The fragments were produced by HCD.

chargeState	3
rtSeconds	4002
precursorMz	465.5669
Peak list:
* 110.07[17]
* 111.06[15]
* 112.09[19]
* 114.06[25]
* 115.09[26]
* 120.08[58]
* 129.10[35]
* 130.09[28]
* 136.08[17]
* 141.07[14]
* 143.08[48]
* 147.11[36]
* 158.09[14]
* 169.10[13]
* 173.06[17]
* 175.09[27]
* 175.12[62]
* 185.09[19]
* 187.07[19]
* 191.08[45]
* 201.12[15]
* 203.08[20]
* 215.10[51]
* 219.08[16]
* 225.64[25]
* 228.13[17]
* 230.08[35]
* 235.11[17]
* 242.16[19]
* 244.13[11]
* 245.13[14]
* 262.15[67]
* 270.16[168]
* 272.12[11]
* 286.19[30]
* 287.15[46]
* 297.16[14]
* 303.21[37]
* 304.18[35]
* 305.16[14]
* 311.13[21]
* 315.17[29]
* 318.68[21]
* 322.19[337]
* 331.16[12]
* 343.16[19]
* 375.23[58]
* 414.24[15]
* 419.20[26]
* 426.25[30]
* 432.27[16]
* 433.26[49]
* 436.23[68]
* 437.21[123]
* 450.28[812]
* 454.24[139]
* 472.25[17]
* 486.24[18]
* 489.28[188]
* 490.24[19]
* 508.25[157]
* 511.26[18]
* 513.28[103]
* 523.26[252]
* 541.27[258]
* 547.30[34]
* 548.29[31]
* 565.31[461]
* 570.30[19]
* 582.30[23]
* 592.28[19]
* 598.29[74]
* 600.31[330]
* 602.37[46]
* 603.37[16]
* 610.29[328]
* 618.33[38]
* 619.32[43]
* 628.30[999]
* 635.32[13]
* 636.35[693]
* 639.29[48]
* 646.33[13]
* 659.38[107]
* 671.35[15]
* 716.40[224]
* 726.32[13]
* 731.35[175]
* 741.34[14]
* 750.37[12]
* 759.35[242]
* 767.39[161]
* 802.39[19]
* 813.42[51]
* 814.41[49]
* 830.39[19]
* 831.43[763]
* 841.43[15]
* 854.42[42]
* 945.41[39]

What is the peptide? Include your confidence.
[+42.0106]-ARPSSSMADFRK
How sure: secure
Alternatives: nothing close

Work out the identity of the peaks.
[(147.11, "y1"), (303.21, "y2"), (450.28, "y3"), (225.64, "y3 2+"), (565.31, "y4"), (636.35, "y5"), (318.68, "y5 2+"), (767.39, "y6"), (854.42, "y7"), (114.06, "b1"), (270.16, "b2"), (454.24, "b4"), (541.27, "b5"), (628.30, "b6"), (759.35, "b7"), (830.39, "b8"), (945.41, "b9"), (129.10, "y1-H2O"), (130.09, "y1-NH3"), (286.19, "y2-NH3"), (432.27, "y3-H2O"), (433.26, "y3-NH3"), (547.30, "y4-H2O"), (548.29, "y4-NH3"), (618.33, "y5-H2O"), (619.32, "y5-NH3"), (419.20, "y7-NH3 2+"), (436.23, "b4-H2O"), (437.21, "b4-NH3"), (523.26, "b5-H2O"), (610.29, "b6-H2O"), (741.34, "b7-H2O"), (242.16, "a2"), (426.25, "a4"), (513.28, "a5"), (600.31, "a6"), (731.35, "a7"), (802.39, "a8"), (175.09, "internal MA-CO"), (185.09, "internal PS"), (187.07, "internal AD"), (191.08, "internal SM-CO"), (203.08, "internal MA"), (219.08, "internal SM"), (272.12, "internal PSS"), (304.18, "internal FR"), (490.24, "internal ADFR"), (112.09, "imm R-NH3"), (120.08, "imm F")]

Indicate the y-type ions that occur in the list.
y1, y2, y3, y4, y5, y6 and y7.

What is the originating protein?
NAD-dependent protein deacylase sirtuin-5, mitochondrial (SIRT5, Q9NXA8), residues 34 to 45.

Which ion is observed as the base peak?
m/z 628.30 is due to b6, that is, the first 6 residues (ARPSSS), charge 1+.

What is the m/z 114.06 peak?
Ion b1 is the peak at m/z 114.06: the first residue (A), charge 1+.